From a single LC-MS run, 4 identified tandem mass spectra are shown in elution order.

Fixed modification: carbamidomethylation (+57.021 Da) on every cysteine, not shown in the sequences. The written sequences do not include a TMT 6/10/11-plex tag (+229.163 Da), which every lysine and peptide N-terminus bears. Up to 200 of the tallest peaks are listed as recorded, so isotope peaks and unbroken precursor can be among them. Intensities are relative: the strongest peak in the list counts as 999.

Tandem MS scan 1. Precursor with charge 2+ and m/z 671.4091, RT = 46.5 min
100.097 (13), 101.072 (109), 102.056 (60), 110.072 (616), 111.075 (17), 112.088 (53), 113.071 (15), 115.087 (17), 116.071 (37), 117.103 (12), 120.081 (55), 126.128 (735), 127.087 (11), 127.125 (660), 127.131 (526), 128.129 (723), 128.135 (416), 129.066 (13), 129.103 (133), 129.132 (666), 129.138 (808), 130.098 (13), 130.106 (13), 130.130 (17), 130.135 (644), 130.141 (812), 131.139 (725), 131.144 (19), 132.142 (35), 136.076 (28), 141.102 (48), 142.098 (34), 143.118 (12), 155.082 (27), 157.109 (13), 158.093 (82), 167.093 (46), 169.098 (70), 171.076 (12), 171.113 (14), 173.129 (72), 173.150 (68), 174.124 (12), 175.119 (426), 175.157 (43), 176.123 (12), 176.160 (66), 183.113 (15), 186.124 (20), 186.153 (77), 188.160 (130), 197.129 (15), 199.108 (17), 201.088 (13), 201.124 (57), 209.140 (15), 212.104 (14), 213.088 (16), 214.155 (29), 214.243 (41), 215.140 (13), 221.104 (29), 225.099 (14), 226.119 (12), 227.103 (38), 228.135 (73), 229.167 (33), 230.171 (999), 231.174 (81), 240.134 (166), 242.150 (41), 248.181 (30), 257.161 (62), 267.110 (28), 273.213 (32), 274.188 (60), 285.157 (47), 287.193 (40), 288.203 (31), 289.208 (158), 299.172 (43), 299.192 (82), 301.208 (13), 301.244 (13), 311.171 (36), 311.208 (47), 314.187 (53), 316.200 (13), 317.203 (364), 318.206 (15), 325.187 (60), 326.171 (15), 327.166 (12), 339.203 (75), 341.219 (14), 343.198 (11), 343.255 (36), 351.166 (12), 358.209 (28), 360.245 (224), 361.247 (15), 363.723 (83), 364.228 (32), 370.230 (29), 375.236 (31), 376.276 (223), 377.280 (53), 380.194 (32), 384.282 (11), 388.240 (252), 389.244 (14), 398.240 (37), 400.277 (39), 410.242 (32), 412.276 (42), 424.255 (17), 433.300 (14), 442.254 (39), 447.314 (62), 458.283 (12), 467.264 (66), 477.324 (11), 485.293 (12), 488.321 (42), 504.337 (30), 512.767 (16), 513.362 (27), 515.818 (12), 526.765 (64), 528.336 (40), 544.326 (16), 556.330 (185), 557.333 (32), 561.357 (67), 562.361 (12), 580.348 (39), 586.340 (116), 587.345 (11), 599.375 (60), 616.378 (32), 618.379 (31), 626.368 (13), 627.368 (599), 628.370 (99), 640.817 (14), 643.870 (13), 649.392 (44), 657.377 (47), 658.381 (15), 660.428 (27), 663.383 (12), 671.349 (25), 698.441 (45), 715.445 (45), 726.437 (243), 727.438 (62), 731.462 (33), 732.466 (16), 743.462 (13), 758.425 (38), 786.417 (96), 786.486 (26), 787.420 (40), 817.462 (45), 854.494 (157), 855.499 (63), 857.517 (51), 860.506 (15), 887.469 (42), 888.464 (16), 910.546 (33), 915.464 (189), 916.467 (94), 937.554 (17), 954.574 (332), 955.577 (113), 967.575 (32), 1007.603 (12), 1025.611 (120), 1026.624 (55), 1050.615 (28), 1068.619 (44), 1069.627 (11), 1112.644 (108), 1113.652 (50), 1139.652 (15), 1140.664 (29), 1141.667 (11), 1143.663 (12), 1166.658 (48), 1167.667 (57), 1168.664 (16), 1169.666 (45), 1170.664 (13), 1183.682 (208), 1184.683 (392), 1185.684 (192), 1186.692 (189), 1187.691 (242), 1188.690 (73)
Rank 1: SAPAAVQLTVR
Estimated confidence: high, 99%
Monoisotopic mass: 1340.7979 Da
Backbone bonds with an ion: 10 of 10
Order not shown by the fragments: none
Matched peaks: 101.07: Imm-Q, 112.09: Imm-R-17, 126.13: reporter ion, 127.13: reporter ion, 127.13: reporter ion, 128.13: reporter ion, 128.14: reporter ion, 129.13: reporter ion, 129.14: reporter ion, 130.13: reporter ion, 130.14: reporter ion, 130.14: reporter ion, 131.14: reporter ion, 131.14: reporter ion, 132.14: reporter ion isotope, 157.11: y1-18, 158.09: y1-17, 175.12: y1, 176.12: y1 isotope, 230.17: intact tag, 231.17: intact tag isotope, 240.13: int. APA, 242.15: int. AAV, 257.16: y2-17, 274.19: y2, 289.21: a1, 299.17: int. AVQ, 311.17: int. APAA, 317.20: b1, 318.21: b1 isotope, 325.19: int. QLT-18, 339.20: int. PAAV, 341.22: int. VQL, 343.20: int. QLT, 358.21: y3-17, 360.25: a2, 361.25: a2 isotope, 370.23: b2-18, 375.24: y3, 388.24: b2, 389.24: b2 isotope, 467.26: int. PAAVQ, 485.29: b3, 488.32: y4, 528.34: a4, 556.33: b4, 557.33: b4 isotope, 580.35: int. PAAVQL, 599.38: a5, 616.38: y5, 627.37: b5, 628.37: b5 isotope, 698.44: a6, 715.45: y6, 726.44: b6, 727.44: b6 isotope, 786.49: y7, 854.49: b7, 855.50: b7 isotope, 857.52: y8, 937.55: y9-17, 954.57: y9, 955.58: y9 isotope, 967.58: b8, 1007.60: y10-18, 1025.61: y10, 1026.62: y10 isotope, 1050.62: b9-18, 1068.62: b9, 1069.63: b9 isotope

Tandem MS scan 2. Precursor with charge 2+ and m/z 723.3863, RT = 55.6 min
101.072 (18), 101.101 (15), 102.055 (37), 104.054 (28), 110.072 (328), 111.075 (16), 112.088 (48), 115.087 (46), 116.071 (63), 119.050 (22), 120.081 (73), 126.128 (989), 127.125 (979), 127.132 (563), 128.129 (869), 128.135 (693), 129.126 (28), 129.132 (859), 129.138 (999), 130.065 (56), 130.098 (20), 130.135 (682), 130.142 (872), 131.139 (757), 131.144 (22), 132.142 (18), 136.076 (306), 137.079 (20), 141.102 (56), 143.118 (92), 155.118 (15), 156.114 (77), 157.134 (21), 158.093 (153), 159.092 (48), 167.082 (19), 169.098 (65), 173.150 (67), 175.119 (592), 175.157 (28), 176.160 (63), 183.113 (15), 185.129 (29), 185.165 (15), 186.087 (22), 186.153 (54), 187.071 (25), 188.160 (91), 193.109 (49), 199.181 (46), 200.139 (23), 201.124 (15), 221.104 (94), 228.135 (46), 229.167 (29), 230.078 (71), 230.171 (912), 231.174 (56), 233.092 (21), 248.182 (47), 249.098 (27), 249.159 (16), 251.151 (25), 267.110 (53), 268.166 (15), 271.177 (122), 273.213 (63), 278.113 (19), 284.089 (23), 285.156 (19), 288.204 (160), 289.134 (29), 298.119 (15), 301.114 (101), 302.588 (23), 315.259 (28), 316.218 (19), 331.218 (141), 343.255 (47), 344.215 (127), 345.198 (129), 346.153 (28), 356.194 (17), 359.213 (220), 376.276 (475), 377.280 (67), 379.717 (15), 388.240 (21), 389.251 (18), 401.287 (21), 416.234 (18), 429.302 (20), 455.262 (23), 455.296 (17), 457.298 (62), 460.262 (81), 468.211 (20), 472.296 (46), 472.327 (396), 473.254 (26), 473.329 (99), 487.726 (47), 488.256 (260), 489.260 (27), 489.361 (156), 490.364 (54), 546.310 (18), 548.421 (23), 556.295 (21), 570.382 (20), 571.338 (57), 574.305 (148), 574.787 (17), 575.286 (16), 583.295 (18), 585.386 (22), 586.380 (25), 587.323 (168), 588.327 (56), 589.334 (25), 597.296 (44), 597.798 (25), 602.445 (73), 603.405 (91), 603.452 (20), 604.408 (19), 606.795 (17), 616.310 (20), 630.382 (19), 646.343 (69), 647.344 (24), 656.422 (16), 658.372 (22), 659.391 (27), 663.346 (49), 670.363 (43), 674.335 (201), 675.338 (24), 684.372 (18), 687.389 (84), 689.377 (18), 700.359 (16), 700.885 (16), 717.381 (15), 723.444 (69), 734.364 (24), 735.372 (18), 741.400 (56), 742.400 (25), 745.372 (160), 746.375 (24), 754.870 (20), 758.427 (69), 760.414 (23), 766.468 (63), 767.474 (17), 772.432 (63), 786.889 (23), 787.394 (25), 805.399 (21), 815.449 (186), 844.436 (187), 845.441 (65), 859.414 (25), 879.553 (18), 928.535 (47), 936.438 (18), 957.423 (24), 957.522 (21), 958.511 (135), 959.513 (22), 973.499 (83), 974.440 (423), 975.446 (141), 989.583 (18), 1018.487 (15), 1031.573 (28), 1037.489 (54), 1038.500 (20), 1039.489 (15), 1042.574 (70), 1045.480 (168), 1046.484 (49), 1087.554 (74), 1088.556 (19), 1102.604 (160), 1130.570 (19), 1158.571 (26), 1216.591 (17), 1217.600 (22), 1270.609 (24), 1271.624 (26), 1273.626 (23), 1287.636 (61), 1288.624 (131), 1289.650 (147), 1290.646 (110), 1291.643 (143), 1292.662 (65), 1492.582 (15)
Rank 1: EEWANDALLR
Estimated confidence: high, 99%
Monoisotopic mass: 1444.7513 Da
Backbone bonds with an ion: 9 of 9
Order not shown by the fragments: none
Matched peaks: 102.06: Imm-E, 112.09: Imm-R-17, 126.13: reporter ion, 127.13: reporter ion, 127.13: reporter ion, 128.13: reporter ion, 128.14: reporter ion, 129.13: reporter ion, 129.13: reporter ion, 129.14: reporter ion, 130.14: reporter ion, 130.14: reporter ion, 131.14: reporter ion, 131.14: reporter ion, 132.14: reporter ion isotope, 158.09: y1-17, 159.09: Imm-W, 175.12: y1, 230.17: intact tag, 231.17: intact tag isotope, 271.18: y2-17, 288.20: y2, 301.11: int. AND, 331.22: a1, 359.21: b1, 401.29: y3, 455.30: y4-17, 460.26: a2, 472.33: y4, 473.33: y4 isotope, 488.26: b2, 489.26: b2 isotope, 646.34: a3, 647.34: a3 isotope, 674.34: b3, 675.34: b3 isotope, 684.37: y6-17, 717.38: a4, 745.37: b4, 746.38: b4 isotope, 772.43: y7, 859.41: b5, 957.42: b6-17, 958.51: y8, 959.51: y8 isotope, 974.44: b6, 975.45: b6 isotope, 1045.48: b7, 1046.48: b7 isotope, 1087.55: y9, 1088.56: y9 isotope, 1130.57: a8, 1158.57: b8

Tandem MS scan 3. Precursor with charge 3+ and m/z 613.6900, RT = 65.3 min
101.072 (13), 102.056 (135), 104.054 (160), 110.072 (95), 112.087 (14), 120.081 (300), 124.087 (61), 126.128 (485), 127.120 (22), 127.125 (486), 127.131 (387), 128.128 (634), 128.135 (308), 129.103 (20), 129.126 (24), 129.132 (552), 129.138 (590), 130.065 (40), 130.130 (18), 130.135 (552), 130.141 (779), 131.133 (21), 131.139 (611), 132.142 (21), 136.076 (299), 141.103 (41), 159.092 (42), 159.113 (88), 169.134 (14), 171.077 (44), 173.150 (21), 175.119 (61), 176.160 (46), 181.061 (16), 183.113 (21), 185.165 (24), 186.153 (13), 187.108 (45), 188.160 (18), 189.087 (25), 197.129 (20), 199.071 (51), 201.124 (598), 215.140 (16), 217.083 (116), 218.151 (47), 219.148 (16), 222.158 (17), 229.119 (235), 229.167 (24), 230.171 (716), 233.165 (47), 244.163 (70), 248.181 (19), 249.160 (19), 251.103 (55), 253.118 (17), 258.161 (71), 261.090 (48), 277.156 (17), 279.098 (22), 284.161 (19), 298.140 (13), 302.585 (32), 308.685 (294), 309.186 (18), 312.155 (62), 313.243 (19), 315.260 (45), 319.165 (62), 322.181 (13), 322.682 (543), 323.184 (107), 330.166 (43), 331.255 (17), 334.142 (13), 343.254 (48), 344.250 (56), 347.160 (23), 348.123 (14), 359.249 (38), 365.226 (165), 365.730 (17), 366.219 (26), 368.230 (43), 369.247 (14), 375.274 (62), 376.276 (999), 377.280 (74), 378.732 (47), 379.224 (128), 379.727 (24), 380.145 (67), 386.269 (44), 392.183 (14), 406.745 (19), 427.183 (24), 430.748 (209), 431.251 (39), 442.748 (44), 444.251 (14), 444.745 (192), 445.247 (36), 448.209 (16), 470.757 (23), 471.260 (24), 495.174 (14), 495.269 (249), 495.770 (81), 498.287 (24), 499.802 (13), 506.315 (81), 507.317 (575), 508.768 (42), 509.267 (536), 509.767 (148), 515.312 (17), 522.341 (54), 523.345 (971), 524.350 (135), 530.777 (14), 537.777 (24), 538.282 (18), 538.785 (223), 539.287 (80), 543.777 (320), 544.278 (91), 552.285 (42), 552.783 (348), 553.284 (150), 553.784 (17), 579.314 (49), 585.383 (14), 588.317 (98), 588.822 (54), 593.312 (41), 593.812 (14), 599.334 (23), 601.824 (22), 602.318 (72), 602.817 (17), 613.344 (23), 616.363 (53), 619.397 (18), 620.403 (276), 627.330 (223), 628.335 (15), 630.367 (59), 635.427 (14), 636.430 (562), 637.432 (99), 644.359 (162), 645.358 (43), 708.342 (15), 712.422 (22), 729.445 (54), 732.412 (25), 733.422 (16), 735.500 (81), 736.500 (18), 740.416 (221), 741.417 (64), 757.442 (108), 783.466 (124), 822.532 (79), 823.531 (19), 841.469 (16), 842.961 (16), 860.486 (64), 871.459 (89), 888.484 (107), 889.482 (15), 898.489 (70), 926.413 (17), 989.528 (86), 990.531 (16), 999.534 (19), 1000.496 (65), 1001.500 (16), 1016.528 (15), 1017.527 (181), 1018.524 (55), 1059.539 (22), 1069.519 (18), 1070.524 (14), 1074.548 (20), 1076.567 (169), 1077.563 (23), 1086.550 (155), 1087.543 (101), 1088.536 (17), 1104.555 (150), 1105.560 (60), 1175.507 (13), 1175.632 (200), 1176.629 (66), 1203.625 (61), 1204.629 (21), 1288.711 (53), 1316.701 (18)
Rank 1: REEIMESVLFK
Estimated confidence: high, 99%
Monoisotopic mass: 1838.0378 Da
Backbone bonds with an ion: 10 of 10
Order not shown by the fragments: none
Matched peaks: 102.06: Imm-E, 104.05: Imm-M, 112.09: Imm-R-17, 120.08: Imm-F, 126.13: reporter ion, 127.12: reporter ion, 127.13: reporter ion, 127.13: reporter ion, 128.13: reporter ion, 128.14: reporter ion, 129.13: reporter ion, 129.13: reporter ion, 129.14: reporter ion, 130.13: reporter ion, 130.14: reporter ion, 130.14: reporter ion, 131.13: reporter ion, 131.14: reporter ion, 132.14: reporter ion isotope, 159.11: int. SV-28, 187.11: int. SV, 189.09: int. ES-28, 199.07: int. ES-18, 217.08: int. ES, 230.17: intact tag, 258.16: b2^2+, 261.09: int. ME, 322.68: b3^2+, 323.18: b3^2+ isotope, 348.12: int. MES, 359.25: y1-17, 376.28: y1, 377.28: y1 isotope, 379.22: b4^2+, 379.73: b4^2+ isotope, 386.27: b1, 444.75: b5^2+, 445.25: b5^2+ isotope, 498.29: b2-17, 506.32: y2-17, 509.27: b6^2+, 509.77: b6^2+ isotope, 515.31: b2, 523.35: y2, 524.35: y2 isotope, 543.78: b7-18^2+, 544.28: b7-18^2+ isotope, 552.78: b7^2+, 553.28: b7^2+ isotope, 553.78: b7^2+ 2nd isotope, 593.31: b8-18^2+, 593.81: b8-18^2+ isotope, 602.32: b8^2+, 602.82: b8^2+ isotope, 616.36: a3, 619.40: y3-17, 627.33: b3-17, 628.34: b3-17 isotope, 636.43: y3, 637.43: y3 isotope, 644.36: b3, 645.36: b3 isotope, 729.45: a4, 735.50: y4, 736.50: y4 isotope, 740.42: b4-17, 741.42: b4-17 isotope, 757.44: b4, 822.53: y5, 823.53: y5 isotope, 860.49: a5, 871.46: b5-17, 888.48: b5, 889.48: b5 isotope, 989.53: a6, 990.53: a6 isotope, 1000.50: b6-17, 1001.50: b6-17 isotope, 1017.53: b6, 1018.52: b6 isotope, 1076.57: a7, 1077.56: a7 isotope, 1086.55: b7-18, 1104.56: b7, 1105.56: b7 isotope, 1175.63: a8, 1176.63: a8 isotope, 1203.63: b8, 1204.63: b8 isotope, 1288.71: a9, 1316.70: b9

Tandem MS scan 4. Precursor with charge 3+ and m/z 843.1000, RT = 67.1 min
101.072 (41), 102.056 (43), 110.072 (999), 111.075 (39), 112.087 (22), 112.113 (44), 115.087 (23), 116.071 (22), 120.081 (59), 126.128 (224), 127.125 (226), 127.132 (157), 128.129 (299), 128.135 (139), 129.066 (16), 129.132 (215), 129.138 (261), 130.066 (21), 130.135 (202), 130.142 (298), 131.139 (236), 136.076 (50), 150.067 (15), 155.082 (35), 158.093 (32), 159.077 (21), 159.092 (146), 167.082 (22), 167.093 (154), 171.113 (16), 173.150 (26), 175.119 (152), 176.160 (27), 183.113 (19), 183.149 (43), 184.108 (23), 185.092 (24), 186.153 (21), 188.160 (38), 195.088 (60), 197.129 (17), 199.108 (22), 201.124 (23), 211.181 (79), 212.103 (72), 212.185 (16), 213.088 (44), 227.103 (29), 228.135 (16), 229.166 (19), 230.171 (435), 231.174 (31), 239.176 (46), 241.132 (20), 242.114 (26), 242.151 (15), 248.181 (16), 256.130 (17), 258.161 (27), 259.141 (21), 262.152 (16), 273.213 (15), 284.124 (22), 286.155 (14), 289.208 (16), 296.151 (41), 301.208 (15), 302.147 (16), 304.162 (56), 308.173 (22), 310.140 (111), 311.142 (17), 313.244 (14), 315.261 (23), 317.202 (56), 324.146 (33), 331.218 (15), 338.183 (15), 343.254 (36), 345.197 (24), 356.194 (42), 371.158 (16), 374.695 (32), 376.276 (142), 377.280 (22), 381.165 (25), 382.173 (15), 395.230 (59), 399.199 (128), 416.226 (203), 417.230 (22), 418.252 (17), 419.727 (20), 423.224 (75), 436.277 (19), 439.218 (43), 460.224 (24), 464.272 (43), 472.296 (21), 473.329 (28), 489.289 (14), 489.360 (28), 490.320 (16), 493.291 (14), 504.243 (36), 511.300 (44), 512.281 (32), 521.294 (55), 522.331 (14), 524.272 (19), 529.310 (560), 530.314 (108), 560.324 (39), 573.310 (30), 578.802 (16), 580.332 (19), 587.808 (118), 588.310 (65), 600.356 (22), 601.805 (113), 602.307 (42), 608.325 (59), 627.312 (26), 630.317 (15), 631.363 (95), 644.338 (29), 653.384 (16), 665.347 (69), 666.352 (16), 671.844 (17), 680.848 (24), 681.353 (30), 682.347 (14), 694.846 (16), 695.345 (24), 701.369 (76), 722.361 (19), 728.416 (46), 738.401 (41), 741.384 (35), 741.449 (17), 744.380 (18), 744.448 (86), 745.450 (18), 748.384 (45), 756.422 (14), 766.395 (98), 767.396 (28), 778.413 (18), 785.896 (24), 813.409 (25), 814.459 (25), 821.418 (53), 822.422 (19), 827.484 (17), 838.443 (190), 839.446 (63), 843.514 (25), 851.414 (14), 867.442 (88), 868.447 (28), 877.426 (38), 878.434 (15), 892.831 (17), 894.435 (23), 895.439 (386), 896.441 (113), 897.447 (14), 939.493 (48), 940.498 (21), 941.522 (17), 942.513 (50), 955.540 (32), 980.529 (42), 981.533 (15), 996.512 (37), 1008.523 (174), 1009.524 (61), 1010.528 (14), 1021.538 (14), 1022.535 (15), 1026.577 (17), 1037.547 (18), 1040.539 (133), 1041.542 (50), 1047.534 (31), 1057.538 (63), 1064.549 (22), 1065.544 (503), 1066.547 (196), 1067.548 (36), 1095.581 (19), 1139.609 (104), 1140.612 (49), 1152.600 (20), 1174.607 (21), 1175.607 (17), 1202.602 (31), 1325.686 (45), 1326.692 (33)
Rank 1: SFGSGTELGHWVTTPPDIPGSR
Estimated confidence: high, 99%
Monoisotopic mass: 2526.2706 Da
Backbone bonds with an ion: 20 of 21
Order not shown by the fragments: P19-G20
Matched peaks: 102.06: Imm-E, 110.07: Imm-H, 111.08: Imm-H isotope, 112.09: Imm-R-17, 120.08: Imm-F, 126.13: reporter ion, 127.13: reporter ion, 127.13: reporter ion, 128.13: reporter ion, 128.14: reporter ion, 129.13: reporter ion, 129.14: reporter ion, 130.14: reporter ion, 130.14: reporter ion, 131.14: reporter ion, 155.08: int. PG, 158.09: y1-17, 159.08: int. GT, 159.09: Imm-W, 167.09: int. GH-28, 171.11: int. LG, 175.12: y1, 183.11: int. VT-18, 185.09: int. PD-28, 195.09: int. GH, 199.11: int. TP, 201.12: int. VT, 213.09: int. PD, 230.17: intact tag, 231.17: intact tag isotope, 242.11: int. PGS, 258.16: int. WV-28, 262.15: y2, 286.16: int. WV, 289.21: a1, 296.15: int. HW-28, 302.15: y3-17, 308.17: int. LGH, 310.14: int. PPD, 311.14: int. PPD isotope, 317.20: b1, 324.15: int. HW, 381.17: int. GHW, 399.20: y4-17, 416.23: y4, 417.23: y4 isotope, 419.73: y8^2+, 423.22: int. PPDI, 436.28: a2, 464.27: b2, 511.30: y5-18, 512.28: y5-17, 521.29: b3, 529.31: y5, 530.31: y5 isotope, 580.33: a4, 601.81: b10^2+, 602.31: b10^2+ isotope, 608.33: b4, 627.31: y6-17, 644.34: y6, 665.35: b5, 666.35: b5 isotope, 694.85: b11^2+, 695.35: b11^2+ isotope, 738.40: a6, 741.38: y7, 744.38: b12^2+, 748.38: b6-18, 766.40: b6, 767.40: b6 isotope, 785.90: b13-18^2+, 821.42: y8-17, 822.42: y8-17 isotope, 838.44: y8, 839.45: y8 isotope, 867.44: a7, 868.45: a7 isotope, 877.43: b7-18, 878.43: b7-18 isotope, 895.44: b7, 896.44: b7 isotope, 897.45: b7 2nd isotope, 939.49: y9, 940.50: y9 isotope, 980.53: a8, 981.53: a8 isotope, 1008.52: b8, 1009.52: b8 isotope, 1010.53: b8 2nd isotope, 1022.54: y10-18, 1037.55: a9, 1040.54: y10, 1041.54: y10 isotope, 1047.53: b9-18, 1065.54: b9, 1066.55: b9 isotope, 1067.55: b9 2nd isotope, 1139.61: y11, 1140.61: y11 isotope, 1174.61: a10, 1175.61: a10 isotope, 1202.60: b10, 1325.69: y12, 1326.69: y12 isotope

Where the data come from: The sample analysed here came from Mus musculus. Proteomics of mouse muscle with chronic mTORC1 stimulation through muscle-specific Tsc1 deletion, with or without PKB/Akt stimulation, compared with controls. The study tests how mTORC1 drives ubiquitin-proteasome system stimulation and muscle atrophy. The sample: material: skeletal muscle. Protease used: trypsin. Instrument = Q Exactive HF.